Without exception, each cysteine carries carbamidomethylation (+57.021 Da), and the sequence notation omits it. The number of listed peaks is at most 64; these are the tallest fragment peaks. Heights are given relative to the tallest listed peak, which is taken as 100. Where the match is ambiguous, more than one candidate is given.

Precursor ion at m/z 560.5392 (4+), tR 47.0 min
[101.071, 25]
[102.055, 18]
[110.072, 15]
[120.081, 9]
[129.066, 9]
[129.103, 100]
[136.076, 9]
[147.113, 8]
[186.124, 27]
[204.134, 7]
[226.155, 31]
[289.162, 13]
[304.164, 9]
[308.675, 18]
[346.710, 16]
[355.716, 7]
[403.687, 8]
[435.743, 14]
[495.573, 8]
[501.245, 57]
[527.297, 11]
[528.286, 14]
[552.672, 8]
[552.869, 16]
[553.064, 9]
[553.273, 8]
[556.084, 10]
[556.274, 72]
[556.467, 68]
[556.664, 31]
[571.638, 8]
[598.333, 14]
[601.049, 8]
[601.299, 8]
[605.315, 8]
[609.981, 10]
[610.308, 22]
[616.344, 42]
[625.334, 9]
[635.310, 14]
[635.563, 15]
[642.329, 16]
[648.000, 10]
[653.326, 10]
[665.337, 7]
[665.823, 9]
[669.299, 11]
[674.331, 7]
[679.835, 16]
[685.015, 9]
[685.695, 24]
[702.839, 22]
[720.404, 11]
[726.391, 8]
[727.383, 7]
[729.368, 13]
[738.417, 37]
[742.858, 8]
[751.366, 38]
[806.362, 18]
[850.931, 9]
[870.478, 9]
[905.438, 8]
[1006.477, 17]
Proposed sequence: SGTGPKPIPGQNVTVHCTGFGK
How sure: confident
Other contenders: nothing close
Modifications: only the fixed ones
Molecular formula: C97H155N29O30S
Theoretical neutral mass: 2238.1215 Da
Precursor error: +2.7 ppm
Explained intensity: 52%
Bond coverage: 14 of 21
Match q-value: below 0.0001
Residues the ladder does not order: S1-T3, G4-K6, C17-F20
Annotated peaks:
[101.071, 25] <imm. Q>
[102.055, 18] <n/a>
[110.072, 15] <imm. H>
[120.081, 9] <imm. F>
[129.066, 9] <n/a>
[129.103, 100] <y1-H2O>
[136.076, 9] <n/a>
[147.113, 8] <y1>
[186.124, 27] <y2-H2O>
[204.134, 7] <y2>
[226.155, 31] <n/a>
[289.162, 13] <n/a>
[304.164, 9] <b7-H2O²⁺>
[308.675, 18] <n/a>
[346.710, 16] <n/a>
[355.716, 7] <n/a>
[403.687, 8] <y7²⁺>
[435.743, 14] <n/a>
[495.573, 8] <n/a>
[501.245, 57] <y14³⁺>
[527.297, 11] <n/a>
[528.286, 14] <b6>
[552.672, 8] <n/a>
[552.869, 16] <n/a>
[553.064, 9] <n/a>
[553.273, 8] <y10²⁺>
[556.084, 10] <n/a>
[556.274, 72] <precursor-NH3⁴⁺>
[556.467, 68] <n/a>
[556.664, 31] <n/a>
[571.638, 8] <n/a>
[598.333, 14] <n/a>
[601.049, 8] <n/a>
[601.299, 8] <y11-H2O²⁺>
[605.315, 8] <n/a>
[609.981, 10] <n/a>
[610.308, 22] <y11²⁺>
[616.344, 42] <n/a>
[625.334, 9] <b7>
[635.310, 14] <n/a>
[635.563, 15] <n/a>
[642.329, 16] <n/a>
[648.000, 10] <n/a>
[653.326, 10] <n/a>
[665.337, 7] <y19³⁺>
[665.823, 9] <y12-NH3²⁺>
[669.299, 11] <y6>
[674.331, 7] <y12²⁺>
[679.835, 16] <n/a>
[685.015, 9] <n/a>
[685.695, 24] <n/a>
[702.839, 22] <y13²⁺>
[720.404, 11] <b8-H2O>
[726.391, 8] <n/a>
[727.383, 7] <n/a>
[729.368, 13] <n/a>
[738.417, 37] <b8>
[742.858, 8] <y14-NH3²⁺>
[751.366, 38] <y14²⁺>
[806.362, 18] <y7>
[850.931, 9] <n/a>
[870.478, 9] <n/a>
[905.438, 8] <y8>
[1006.477, 17] <y9>

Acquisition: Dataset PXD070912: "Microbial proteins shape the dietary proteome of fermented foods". Experimental condition: material: tempeh; extract: SDS lysate, S-Trap tryptic peptides. The proteins underwent trypsin digestion. Fragmentation: HCD; instrument: Orbitrap Exploris 480.